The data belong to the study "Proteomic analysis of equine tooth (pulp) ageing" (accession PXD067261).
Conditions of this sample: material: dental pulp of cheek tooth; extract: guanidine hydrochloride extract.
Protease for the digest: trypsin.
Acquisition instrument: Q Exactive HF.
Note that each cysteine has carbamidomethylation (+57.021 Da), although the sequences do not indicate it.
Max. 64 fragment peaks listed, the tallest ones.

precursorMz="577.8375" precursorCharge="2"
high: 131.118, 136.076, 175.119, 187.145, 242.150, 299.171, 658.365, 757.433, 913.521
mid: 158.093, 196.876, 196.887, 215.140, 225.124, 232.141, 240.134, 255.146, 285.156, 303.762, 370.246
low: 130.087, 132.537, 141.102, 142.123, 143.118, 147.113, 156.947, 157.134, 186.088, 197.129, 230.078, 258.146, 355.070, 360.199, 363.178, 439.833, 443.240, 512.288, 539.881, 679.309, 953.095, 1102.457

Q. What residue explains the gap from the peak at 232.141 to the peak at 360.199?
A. Measured gap 128.058 versus residue mass 128.059: a match to glutamine (Q).

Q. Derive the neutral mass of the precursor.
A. 1153.660 Da = 2 × (m/z − 1.00728).

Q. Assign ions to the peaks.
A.
- 175.12: y1 +R
- 232.14: y2 +G
- 360.20: y3 +Q
- 658.37: y6 +GQL
- 757.43: y7 +V
- 913.52: y9 +GV
- 242.15: b2 +LQ
- 299.17: b3 +G
- 158.09: y1-NH3
- 225.12: b2-NH3
- 186.09: QG internal
- 285.16: QGV internal

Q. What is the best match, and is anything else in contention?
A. LQGVVGQLQGR
Confidence: confident

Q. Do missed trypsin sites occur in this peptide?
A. None were missed.